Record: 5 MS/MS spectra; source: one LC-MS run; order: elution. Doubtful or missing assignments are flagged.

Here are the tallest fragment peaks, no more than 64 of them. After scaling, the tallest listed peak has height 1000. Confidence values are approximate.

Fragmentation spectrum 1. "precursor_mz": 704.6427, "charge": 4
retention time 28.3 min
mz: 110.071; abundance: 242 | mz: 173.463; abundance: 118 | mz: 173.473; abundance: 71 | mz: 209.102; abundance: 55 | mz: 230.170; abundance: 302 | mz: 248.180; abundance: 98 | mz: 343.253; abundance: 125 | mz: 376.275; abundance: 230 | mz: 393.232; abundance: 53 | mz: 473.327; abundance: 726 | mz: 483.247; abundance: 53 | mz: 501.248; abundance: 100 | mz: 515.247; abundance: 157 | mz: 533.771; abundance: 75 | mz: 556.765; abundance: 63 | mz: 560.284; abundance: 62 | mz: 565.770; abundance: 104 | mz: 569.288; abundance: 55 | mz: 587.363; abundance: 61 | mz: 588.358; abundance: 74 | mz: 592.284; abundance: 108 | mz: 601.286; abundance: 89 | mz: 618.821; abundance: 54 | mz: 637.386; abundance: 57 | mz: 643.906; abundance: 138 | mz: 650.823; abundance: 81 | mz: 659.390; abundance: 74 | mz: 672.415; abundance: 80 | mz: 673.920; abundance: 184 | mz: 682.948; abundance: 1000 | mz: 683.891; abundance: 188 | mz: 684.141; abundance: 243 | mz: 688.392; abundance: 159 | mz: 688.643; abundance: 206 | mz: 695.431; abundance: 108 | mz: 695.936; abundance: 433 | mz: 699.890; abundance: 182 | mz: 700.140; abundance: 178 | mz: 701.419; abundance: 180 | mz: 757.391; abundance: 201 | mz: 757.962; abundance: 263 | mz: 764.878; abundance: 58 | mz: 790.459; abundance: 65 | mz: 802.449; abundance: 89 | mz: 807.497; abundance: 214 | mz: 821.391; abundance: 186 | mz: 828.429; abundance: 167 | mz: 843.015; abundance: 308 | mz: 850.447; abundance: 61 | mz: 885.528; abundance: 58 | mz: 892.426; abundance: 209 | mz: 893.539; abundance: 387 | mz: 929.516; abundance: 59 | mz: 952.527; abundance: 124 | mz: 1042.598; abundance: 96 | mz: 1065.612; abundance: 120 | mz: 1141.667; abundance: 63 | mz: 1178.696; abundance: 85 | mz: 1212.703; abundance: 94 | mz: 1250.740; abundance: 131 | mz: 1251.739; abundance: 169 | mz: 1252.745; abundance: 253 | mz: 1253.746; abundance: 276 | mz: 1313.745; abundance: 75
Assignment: [TMT6plex]-ISM[Oxidation]EDAHTAVLDLLK[TMT6plex]DDPK[TMT6plex] with an M+1 precursor, probability 99%
Bond coverage: 13 of 18
Ion assignments: 110.071 is imm. H, 209.102 is int. AH, 230.170 is cleaved tag, 343.253 is b1, 376.275 is y1, 473.327 is y2, 515.247 is b7^2, 556.765 is b8-18^2, 565.770 is b8^2, 587.363 is y6^2, 588.358 is y3, 592.284 is b9-18^2, 601.286 is b9^2, 643.906 is y7^2, 650.823 is b10^2, 688.392 is precursor-64^4, 688.643 is precursor-64^4 iso1, 699.890 is precursor-18^4, 700.140 is precursor-17^4, 701.419 is y8^2, 757.391 is b5-64, 757.962 is y9^2, 764.878 is b12^2, 807.497 is y10^2, 821.391 is b5, 828.429 is b6-64, 843.015 is y11^2, 892.426 is b6, 893.539 is y12^2

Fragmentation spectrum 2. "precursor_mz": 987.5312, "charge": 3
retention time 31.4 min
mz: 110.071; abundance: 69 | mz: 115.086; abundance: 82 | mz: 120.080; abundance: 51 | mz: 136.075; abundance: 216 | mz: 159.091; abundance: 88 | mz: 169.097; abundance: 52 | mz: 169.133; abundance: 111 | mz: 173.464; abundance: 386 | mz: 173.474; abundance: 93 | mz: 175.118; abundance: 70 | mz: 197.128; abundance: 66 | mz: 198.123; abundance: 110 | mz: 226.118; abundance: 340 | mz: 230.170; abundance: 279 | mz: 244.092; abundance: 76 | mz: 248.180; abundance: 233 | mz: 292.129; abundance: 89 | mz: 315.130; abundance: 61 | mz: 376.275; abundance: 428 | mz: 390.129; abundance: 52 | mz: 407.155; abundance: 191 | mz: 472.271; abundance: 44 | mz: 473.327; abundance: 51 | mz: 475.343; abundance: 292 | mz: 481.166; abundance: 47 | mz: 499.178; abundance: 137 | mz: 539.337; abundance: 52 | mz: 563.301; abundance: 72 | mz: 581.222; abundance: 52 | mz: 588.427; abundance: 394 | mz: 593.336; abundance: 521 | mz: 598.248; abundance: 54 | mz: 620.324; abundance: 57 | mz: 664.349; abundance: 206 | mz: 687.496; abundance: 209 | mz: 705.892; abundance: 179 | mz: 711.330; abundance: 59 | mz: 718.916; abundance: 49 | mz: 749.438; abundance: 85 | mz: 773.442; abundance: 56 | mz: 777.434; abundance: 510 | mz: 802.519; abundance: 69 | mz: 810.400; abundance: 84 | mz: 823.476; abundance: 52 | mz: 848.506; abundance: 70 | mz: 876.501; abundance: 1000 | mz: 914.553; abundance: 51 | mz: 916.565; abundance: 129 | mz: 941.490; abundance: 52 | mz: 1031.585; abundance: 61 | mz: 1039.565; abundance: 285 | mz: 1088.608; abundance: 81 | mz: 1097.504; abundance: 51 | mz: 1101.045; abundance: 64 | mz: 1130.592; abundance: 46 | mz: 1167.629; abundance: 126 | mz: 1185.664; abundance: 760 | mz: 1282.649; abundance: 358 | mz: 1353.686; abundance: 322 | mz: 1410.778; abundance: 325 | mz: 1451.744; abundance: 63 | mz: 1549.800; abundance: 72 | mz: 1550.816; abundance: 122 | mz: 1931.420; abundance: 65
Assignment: [TMT6plex]-GFETLVYQDAPVPQPGDNDVLVK[TMT6plex] with an M+1 precursor, probability 99%
Bond coverage: 18 of 22
Ion assignments: 120.080 is imm. F, 136.075 is imm. Y, 169.097 is int. AP, 169.133 is int. PV-28, 197.128 is int. PV, 198.123 is int. PQ-28, 226.118 is int. PQ, 230.170 is cleaved tag, 244.092 is int. QD, 292.129 is int. YQ, 315.130 is int. QDA, 376.275 is y1, 407.155 is int. YQD, 475.343 is y2, 499.178 is int. PGDND, 563.301 is b3, 588.427 is y3, 593.336 is y9^2, 598.248 is int. PGDNDV, 664.349 is b4, 687.496 is y4, 705.892 is y11^2, 749.438 is a5, 777.434 is b5, 802.519 is y5, 848.506 is a6, 876.501 is b6, 916.565 is y6, 1031.585 is y7, 1039.565 is b7, 1088.608 is y8, 1167.629 is b8, 1185.664 is y9, 1282.649 is b9, 1353.686 is b10, 1410.778 is y11, 1549.800 is b12, 1550.816 is b12 iso1

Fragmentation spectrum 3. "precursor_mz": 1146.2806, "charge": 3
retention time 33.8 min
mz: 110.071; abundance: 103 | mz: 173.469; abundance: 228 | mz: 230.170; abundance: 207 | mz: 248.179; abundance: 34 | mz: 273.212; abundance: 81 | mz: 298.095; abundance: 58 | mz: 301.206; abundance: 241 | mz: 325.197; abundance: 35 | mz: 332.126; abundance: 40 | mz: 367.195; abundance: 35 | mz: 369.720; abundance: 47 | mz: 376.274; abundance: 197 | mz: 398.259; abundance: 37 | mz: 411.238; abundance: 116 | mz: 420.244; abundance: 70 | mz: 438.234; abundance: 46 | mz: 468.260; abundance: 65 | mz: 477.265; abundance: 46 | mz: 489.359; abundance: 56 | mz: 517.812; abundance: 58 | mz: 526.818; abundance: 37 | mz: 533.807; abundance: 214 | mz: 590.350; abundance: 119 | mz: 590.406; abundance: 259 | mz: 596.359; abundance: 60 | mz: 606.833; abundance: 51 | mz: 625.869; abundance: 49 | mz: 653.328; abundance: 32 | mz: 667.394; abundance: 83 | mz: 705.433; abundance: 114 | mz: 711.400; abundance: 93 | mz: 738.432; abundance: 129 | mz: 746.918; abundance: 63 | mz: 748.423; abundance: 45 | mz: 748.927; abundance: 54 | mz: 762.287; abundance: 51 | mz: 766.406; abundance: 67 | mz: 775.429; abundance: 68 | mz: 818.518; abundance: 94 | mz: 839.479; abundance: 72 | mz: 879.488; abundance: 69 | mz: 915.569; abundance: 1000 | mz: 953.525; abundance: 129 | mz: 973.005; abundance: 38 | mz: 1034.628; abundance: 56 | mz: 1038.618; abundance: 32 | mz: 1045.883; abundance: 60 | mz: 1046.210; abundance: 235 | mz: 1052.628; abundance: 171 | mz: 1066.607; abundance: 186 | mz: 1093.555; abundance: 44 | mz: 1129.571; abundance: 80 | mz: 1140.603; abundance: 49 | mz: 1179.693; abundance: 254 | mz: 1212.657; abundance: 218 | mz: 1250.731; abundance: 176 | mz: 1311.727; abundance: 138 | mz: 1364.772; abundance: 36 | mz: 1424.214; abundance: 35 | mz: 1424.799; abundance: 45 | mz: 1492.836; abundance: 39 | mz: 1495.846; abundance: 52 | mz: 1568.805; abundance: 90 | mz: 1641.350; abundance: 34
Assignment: [TMT6plex]-APPTAATNLIAGGGAGMMEALVC[Carbamidomethyl]HPLDTIK[TMT6plex] with an M+1 precursor, probability 99%
Bond coverage: 23 of 29
Ion assignments: 110.071 is imm. H, 230.170 is cleaved tag, 273.212 is a1, 298.095 is int. C[Carbamidomethyl]H, 301.206 is b1, 332.126 is int. MEA, 367.195 is int. PPTA, 376.274 is y1, 398.259 is b2, 438.234 is int. PPTAA, 489.359 is y2, 517.812 is y7-18^2, 526.818 is y7^2, 590.406 is y3, 596.359 is b4, 606.833 is y8^2, 667.394 is b5, 705.433 is y4, 738.432 is b6, 748.423 is y11^2, 748.927 is y11^2 iso1, 818.518 is y5, 839.479 is b7, 915.569 is y6, 953.525 is b8, 1038.618 is a9, 1045.883 is y29^3, 1046.210 is y29^3 iso1, 1052.628 is y7, 1066.607 is b9, 1093.555 is y19^2, 1179.693 is b10, 1212.657 is y8, 1250.731 is b11, 1311.727 is y9, 1364.772 is b13, 1424.799 is y10, 1492.836 is b15, 1495.846 is y11

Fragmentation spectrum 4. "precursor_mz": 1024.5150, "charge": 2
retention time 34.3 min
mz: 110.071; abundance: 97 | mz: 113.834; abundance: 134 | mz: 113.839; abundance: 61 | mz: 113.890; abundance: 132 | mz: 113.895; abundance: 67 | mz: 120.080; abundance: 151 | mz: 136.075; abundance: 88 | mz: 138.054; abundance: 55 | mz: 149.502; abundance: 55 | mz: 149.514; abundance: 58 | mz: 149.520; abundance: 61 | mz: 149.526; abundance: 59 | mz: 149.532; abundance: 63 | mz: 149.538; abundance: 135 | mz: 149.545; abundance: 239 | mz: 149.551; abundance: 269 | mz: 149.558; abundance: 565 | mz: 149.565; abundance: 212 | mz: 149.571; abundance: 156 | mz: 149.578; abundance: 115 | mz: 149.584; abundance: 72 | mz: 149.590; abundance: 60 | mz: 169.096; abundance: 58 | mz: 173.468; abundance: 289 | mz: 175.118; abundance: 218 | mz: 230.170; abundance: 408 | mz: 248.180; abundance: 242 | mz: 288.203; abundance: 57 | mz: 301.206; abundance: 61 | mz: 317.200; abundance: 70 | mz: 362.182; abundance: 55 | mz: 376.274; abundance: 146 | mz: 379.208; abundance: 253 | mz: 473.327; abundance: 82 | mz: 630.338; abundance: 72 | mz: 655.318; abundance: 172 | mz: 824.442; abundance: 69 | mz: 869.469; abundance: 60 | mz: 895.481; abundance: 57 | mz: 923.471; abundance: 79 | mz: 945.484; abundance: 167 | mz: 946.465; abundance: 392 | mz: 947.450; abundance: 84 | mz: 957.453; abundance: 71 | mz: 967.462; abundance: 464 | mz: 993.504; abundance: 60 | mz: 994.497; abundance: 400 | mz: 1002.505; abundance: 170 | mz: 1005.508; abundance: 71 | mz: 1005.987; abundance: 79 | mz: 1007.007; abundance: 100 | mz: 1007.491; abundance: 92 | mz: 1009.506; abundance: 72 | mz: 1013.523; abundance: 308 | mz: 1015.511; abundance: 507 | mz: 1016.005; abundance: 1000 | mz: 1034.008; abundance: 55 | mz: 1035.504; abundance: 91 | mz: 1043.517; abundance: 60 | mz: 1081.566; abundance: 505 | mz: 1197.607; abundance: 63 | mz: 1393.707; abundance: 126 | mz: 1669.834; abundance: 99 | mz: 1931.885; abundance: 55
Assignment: [TMT6plex]-SNQATVDLIAEFEGFR with a sodium ion in place of a proton (+21.982 Da); the site is not settled, probability 40%
Ion assignments: 120.080 is imm. F, 175.118 is y1, 230.170 is cleaved tag, 317.200 is b1, 362.182 is y3-17, 379.208 is y3, 630.338 is b4, 655.318 is y5, 967.462 is b7, 1015.511 is precursor-18^2, 1016.005 is precursor-17^2, 1081.566 is y9, 1393.707 is b11, 1669.834 is b13

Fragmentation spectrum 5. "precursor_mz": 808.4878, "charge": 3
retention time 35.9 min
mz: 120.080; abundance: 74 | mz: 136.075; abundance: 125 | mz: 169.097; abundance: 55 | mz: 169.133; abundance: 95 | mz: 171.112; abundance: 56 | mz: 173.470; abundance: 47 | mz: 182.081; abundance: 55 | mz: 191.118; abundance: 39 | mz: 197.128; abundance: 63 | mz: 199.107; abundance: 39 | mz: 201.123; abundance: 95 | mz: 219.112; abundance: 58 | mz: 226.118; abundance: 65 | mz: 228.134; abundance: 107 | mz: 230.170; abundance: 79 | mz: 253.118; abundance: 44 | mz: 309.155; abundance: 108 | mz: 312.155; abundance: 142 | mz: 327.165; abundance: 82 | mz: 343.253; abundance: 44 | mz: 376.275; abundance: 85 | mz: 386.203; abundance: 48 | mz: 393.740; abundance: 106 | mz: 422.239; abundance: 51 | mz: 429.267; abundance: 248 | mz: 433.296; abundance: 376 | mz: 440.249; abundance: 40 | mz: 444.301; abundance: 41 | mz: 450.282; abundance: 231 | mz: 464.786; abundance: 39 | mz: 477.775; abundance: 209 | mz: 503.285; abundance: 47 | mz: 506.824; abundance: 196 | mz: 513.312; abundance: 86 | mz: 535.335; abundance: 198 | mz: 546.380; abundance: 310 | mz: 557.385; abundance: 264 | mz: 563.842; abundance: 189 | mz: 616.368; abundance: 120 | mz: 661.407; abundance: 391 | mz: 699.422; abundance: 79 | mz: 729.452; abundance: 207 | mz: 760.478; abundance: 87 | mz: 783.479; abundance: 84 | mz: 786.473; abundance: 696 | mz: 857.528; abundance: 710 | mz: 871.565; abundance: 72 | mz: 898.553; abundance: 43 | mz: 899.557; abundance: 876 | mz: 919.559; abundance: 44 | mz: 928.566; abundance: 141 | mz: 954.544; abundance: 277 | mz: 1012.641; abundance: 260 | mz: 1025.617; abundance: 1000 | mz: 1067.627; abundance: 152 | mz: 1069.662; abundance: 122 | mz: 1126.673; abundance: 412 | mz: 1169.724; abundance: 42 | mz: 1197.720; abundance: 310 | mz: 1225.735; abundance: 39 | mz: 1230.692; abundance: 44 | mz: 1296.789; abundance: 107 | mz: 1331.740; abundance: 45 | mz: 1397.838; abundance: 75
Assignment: [TMT6plex]-IC[Carbamidomethyl]LLGLLGGAVTPAPVDIGK[TMT6plex] with an M+1 precursor, probability 99%
Bond coverage: 18 of 19
Ion assignments: 169.097 is int. PA, 169.133 is int. PV-28, 171.112 is int. LG, 197.128 is int. PV, 199.107 is int. TP, 201.123 is int. VT, 228.134 is int. LGG, 230.170 is cleaved tag, 312.155 is int. PVD, 343.253 is b1, 376.275 is y1, 429.267 is y6^2, 433.296 is y2, 464.786 is y7^2, 503.285 is b2, 513.312 is y8^2, 546.380 is y3, 563.842 is y9^2, 616.368 is b3, 661.407 is y4, 729.452 is b4, 760.478 is y5, 786.473 is b5, 857.528 is y6, 871.565 is a6, 899.557 is b6, 928.566 is y7, 1012.641 is b7, 1025.617 is y8, 1069.662 is b8, 1169.724 is a10, 1197.720 is b10, 1225.735 is y10, 1296.789 is b11, 1397.838 is b12

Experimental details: organism=Thermochaetoides thermophila. Sample details: strain: CGMCC 3.17990; material: mycelium; medium: CCM medium; time: 3 days growth; temperature: 30, 50 and 55 °C mixed in one TMT set; fraction: 16. The digestion used trypsin. Fragmentation: HCD; instrument: Q Exactive Plus.